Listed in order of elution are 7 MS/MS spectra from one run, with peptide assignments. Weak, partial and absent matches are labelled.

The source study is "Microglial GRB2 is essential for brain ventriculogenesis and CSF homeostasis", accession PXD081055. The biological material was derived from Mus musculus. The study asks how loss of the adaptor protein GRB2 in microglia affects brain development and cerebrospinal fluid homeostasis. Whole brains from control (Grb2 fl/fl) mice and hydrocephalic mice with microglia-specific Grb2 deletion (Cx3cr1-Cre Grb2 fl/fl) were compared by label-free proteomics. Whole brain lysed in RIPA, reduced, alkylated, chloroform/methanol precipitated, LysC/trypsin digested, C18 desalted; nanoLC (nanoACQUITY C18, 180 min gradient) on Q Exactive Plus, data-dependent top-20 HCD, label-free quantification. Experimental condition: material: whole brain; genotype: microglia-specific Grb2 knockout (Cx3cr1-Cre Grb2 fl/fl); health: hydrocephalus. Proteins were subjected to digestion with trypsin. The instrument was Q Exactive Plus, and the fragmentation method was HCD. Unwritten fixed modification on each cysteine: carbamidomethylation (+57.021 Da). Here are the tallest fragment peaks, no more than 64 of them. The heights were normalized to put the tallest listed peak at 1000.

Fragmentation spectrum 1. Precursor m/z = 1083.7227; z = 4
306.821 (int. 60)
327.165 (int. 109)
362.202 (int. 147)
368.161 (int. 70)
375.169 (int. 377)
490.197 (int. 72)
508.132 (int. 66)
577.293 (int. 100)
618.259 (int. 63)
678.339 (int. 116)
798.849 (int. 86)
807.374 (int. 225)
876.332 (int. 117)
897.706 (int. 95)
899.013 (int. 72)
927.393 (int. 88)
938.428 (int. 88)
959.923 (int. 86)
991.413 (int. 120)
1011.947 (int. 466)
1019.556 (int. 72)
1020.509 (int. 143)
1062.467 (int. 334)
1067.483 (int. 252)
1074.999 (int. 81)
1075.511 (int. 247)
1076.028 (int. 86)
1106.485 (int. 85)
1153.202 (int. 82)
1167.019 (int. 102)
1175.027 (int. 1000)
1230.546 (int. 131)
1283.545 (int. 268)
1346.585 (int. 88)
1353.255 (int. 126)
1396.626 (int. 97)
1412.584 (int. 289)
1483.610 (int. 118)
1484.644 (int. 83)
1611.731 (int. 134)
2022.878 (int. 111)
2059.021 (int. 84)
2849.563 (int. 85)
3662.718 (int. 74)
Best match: M(+15.99)QVDQEEPHTEEQQQQPQTPAENKAESEEMETSQAGSK with an M+2 precursor (prob. 90%)
Backbone bonds with an ion: 18 of 37
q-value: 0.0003
Peak labels:
| m/z | ion |
|---|---|
| 327.17 | internal PQT |
| 362.20 | y4 |
| 375.17 | b3 |
| 490.20 | b4 |
| 577.29 | y6 |
| 618.26 | b5 |
| 678.34 | y7 |
| 807.37 | y8 |
| 876.33 | b7 |
| 927.39 | b15 2+ |
| 938.43 | y9 |
| 991.41 | b16 2+ |
| 1011.95 | y19 2+ |
| 1062.47 | y20 2+ |
| 1067.48 | y10 |
| 1175.03 | y22 2+ |
| 1230.55 | y23-NH3 2+ |
| 1283.55 | y12 |
| 1412.58 | y13 |
| 1483.61 | y14 |
| 1611.73 | y15 |
| 2022.88 | y19 |

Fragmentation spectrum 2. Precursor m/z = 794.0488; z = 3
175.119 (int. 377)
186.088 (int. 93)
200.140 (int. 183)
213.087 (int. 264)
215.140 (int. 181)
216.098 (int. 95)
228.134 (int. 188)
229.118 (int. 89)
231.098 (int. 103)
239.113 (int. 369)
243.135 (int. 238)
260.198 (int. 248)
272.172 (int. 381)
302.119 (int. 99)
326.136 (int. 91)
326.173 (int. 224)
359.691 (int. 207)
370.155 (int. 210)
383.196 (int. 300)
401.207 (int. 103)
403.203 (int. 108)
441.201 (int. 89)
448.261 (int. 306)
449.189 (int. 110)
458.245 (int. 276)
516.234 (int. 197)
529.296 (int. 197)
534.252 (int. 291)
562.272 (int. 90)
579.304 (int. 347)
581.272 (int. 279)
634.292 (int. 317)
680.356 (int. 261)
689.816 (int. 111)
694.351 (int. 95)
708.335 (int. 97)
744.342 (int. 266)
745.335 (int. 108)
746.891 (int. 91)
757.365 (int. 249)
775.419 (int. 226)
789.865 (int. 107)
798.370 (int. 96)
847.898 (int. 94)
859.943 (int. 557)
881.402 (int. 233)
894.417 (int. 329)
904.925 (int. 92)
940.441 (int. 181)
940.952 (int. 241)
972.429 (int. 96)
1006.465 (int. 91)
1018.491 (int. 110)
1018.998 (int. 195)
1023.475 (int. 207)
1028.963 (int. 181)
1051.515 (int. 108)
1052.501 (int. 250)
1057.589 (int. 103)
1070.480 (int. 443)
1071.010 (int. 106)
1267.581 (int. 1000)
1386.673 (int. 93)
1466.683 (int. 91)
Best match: ETIGVANVEAQPFEHSSSSHPR with an M+1 precursor (prob. 99%)
Backbone bonds with an ion: 14 of 21
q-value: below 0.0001
Peak labels:
| m/z | ion |
|---|---|
| 175.12 | y1 |
| 213.09 | b2-H2O |
| 228.13 | internal GVA |
| 231.10 | b2 |
| 272.17 | y2 |
| 326.17 | b3-H2O |
| 383.20 | b4-H2O |
| 401.21 | b4 |
| 634.29 | y11 2+ |
| 689.82 | y12-NH3 2+ |
| 757.37 | y7 |
| 789.87 | y14-NH3 2+ |
| 798.37 | y14 2+ |
| 847.90 | y15 2+ |
| 894.42 | y8 |
| 904.93 | y16 2+ |
| 940.44 | y17 2+ |
| 1018.49 | y19 2+ |
| 1019.00 | y19 2+ isotope |
| 1023.48 | y9 |
| 1267.58 | y11 |
| 1466.68 | y13 |

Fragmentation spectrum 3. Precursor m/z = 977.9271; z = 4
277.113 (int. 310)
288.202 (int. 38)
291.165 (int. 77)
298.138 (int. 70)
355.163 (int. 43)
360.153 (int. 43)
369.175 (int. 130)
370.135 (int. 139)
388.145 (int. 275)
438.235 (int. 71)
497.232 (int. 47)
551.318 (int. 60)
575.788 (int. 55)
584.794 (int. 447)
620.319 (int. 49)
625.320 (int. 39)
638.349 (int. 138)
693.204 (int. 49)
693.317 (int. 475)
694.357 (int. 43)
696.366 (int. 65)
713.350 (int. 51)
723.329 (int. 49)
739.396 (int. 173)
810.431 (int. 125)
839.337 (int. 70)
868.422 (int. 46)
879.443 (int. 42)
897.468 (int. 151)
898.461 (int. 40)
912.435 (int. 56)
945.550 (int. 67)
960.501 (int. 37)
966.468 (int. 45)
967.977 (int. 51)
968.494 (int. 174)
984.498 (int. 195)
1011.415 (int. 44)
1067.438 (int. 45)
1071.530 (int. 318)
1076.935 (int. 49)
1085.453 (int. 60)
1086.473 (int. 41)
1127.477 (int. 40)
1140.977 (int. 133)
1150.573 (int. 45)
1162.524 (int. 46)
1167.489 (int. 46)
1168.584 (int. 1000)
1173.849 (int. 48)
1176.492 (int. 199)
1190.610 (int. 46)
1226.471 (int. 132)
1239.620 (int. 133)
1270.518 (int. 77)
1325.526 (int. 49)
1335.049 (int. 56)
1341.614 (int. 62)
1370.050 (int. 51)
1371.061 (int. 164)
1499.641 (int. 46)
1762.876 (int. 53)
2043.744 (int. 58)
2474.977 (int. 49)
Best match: DSGQPEDLSHCPMEEDSEKPAEAQAPSSSATSLFSGK with an M+2 precursor (prob. 85%)
Backbone bonds with an ion: 16 of 36
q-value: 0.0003
Peak labels:
| m/z | ion |
|---|---|
| 291.17 | y3 |
| 298.14 | internal PAE |
| 355.16 | internal QPE |
| 360.15 | a4 |
| 369.18 | internal PAEA |
| 370.14 | b4-H2O |
| 388.15 | b4 |
| 438.24 | y4 |
| 497.23 | internal PAEAQ |
| 551.32 | y5 |
| 575.79 | y12-H2O 2+ |
| 584.79 | y12 2+ |
| 620.32 | y13 2+ |
| 638.35 | y6 |
| 739.40 | y7 |
| 810.43 | y8 |
| 868.42 | y18 2+ |
| 897.47 | y9 |
| 984.50 | y10 |
| 1071.53 | y11 |
| 1150.57 | y12-H2O |
| 1168.58 | y12 |
| 1173.85 | y33 3+ |
| 1226.47 | b11 |
| 1239.62 | y13 |
| 1270.52 | b23 2+ |
| 1325.53 | b24-H2O 2+ |
| 1370.05 | b25 2+ |
| 2043.74 | b18 |

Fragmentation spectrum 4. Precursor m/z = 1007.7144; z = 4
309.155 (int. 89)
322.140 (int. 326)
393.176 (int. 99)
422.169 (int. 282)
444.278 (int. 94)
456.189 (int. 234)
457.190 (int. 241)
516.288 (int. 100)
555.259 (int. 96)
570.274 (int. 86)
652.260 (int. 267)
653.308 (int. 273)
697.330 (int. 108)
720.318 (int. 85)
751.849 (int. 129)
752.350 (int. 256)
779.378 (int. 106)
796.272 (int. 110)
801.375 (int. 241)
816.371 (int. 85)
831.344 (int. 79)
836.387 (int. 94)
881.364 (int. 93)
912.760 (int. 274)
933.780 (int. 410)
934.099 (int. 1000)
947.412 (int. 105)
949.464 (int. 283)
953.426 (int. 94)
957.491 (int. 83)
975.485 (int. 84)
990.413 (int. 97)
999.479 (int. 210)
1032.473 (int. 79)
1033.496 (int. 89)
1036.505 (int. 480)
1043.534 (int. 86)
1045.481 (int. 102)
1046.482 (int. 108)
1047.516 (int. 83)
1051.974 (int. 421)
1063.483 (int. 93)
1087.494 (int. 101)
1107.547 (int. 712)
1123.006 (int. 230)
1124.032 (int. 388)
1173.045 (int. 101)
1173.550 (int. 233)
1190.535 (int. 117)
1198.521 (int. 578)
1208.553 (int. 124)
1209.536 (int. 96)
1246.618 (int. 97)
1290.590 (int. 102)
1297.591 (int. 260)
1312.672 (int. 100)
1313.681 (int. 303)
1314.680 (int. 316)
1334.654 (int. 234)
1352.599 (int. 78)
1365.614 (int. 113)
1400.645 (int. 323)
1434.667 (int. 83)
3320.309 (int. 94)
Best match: TYGAPETELTYPPNM(+15.99)VAAPLAEEEHVSSATSITECDK with an M+3 precursor (prob. 50%); alternatively TYGAPETELTYPPN(+0.98)M(+15.99)VAAPLAEEEHVSSATSITECDK with an M+2 precursor (prob. 40%)
The extra dalton could be deamidation or an isotope peak.
Peak labels, taking the likeliest candidate:
| m/z | ion |
|---|---|
| 309.16 | internal PPN |
| 322.14 | b3 |
| 393.18 | b4 |
| 422.17 | y3 |
| 456.19 | internal PPNM(+15.99) |
| 457.19 | internal PETE |
| 555.26 | internal PPNM(+15.99)V |
| 570.27 | internal PETEL |
| 652.26 | y5 |
| 720.32 | b7 |
| 831.34 | b8-H2O |
| 933.78 | y26 3+ |
| 953.43 | y8 |
| 1045.48 | b10-H2O |
| 1046.48 | b10-H2O isotope |
| 1051.97 | y19 2+ |
| 1063.48 | b10 |
| 1087.49 | y20 2+ |
| 1123.01 | y21 2+ |
| 1198.52 | y11 |
| 1208.55 | b11-H2O |
| 1297.59 | y12 |
| 1434.67 | y13 |

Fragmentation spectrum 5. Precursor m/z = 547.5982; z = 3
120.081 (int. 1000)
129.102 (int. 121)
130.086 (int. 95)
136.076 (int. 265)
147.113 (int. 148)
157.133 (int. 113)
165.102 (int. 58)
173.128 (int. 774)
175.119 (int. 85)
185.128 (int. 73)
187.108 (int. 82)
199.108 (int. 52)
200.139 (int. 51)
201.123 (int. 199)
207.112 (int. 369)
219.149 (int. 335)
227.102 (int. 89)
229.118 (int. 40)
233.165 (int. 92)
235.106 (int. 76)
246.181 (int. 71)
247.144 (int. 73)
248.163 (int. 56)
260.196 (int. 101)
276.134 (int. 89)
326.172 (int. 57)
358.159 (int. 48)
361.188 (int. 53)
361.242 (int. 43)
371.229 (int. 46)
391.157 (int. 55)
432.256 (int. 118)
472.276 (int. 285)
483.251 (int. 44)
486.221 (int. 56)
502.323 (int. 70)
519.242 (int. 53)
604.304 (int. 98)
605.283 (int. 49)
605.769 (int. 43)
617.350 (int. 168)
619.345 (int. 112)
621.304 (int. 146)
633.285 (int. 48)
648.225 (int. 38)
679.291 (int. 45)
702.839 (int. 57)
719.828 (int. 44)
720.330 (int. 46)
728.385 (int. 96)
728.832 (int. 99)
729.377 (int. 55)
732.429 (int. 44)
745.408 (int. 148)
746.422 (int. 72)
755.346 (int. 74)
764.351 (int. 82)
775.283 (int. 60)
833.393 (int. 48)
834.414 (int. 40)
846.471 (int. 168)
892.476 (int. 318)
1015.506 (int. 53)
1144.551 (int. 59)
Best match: LAVEALSSLDGDLSGR with a calcium ion in place of two protons (+37.947 Da) (unlocalised) (prob. 40%)
Peak labels:
| m/z | ion |
|---|---|
| 157.13 | a2 |
| 175.12 | y1 |
| 185.13 | b2 |
| 432.26 | y4 |
| 486.22 | y14 3+ |
| 604.30 | y6 |
| 605.77 | y12-H2O 2+ |
| 679.29 | y13 2+ |
| 719.83 | y14-H2O 2+ |
| 720.33 | y14-H2O 2+ isotope |
| 728.83 | y14 2+ |
| 755.35 | y15-H2O 2+ |
| 764.35 | y15 2+ |

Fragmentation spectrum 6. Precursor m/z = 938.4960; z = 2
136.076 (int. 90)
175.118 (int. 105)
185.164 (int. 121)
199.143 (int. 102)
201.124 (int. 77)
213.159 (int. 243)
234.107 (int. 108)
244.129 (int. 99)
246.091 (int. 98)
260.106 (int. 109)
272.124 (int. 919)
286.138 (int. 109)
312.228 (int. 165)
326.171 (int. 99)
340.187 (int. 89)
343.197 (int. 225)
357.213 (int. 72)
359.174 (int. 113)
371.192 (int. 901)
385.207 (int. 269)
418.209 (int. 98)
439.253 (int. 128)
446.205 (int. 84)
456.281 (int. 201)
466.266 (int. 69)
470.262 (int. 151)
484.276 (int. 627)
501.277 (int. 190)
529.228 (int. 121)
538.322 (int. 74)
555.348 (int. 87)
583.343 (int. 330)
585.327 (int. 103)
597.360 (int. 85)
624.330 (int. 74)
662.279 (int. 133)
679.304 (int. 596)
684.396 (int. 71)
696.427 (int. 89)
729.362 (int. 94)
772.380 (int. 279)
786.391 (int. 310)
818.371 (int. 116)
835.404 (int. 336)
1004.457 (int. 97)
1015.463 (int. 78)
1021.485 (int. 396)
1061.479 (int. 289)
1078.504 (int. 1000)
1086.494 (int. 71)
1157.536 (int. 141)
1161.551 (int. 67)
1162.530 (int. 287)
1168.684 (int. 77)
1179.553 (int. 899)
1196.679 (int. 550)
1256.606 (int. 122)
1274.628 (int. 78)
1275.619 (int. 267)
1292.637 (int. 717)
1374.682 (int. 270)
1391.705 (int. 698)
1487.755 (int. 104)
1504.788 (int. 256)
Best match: EAAVLVEDM(+15.99)TQLLDRR with an M+1 precursor (prob. 30%)
Peak labels:
| m/z | ion |
|---|---|
| 175.12 | y1 |
| 244.13 | a3 |
| 272.12 | b3 |
| 312.23 | internal VLV |
| 343.20 | a4 |
| 371.19 | b4 |
| 456.28 | a5 |
| 466.27 | b5-H2O |
| 470.26 | internal QLLD |
| 484.28 | b5 |
| 555.35 | a6 |
| 583.34 | b6 |
| 1274.63 | y10-H2O |
| 1292.64 | y10 |
| 1374.68 | y11-NH3 |
| 1391.71 | y11 |
| 1487.76 | y12-NH3 |
| 1504.79 | y12 |

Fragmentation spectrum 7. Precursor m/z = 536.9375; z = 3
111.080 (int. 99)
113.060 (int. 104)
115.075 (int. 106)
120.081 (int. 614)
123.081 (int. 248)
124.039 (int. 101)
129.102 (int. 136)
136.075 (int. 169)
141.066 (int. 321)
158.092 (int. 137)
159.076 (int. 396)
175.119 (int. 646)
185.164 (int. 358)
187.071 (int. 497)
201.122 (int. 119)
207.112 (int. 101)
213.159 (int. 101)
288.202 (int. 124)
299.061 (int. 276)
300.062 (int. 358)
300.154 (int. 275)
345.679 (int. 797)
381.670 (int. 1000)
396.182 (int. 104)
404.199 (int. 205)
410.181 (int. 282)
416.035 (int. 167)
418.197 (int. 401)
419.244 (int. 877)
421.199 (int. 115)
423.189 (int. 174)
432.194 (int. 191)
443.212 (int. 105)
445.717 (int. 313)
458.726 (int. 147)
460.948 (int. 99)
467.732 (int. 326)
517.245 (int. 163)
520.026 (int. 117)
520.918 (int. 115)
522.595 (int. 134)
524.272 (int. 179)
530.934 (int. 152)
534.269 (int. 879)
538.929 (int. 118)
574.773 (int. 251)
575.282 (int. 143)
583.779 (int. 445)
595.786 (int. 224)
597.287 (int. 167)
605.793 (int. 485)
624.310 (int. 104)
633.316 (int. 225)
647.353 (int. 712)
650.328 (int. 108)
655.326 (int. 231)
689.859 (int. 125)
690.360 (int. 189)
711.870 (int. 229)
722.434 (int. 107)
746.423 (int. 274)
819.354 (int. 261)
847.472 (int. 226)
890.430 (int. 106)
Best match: GELVPLDTVLDMLR, carrying a calcium ion in place of two protons (+37.947 Da) at an undetermined site (prob. 90%)
Peak labels:
| m/z | ion |
|---|---|
| 158.09 | y1-NH3 |
| 159.08 | a2 |
| 175.12 | y1 |
| 187.07 | b2 |
| 288.20 | y2 |
| 300.15 | b3 |
| 419.24 | y3 |
| 517.25 | y4-NH3 |
| 530.93 | parent-H2O 3+ |
| 534.27 | y4 |
| 605.79 | y10 2+ |
| 647.35 | y5 |
| 655.33 | y11 2+ |
| 711.87 | y12 2+ |
| 746.42 | y6 |
| 847.47 | y7 |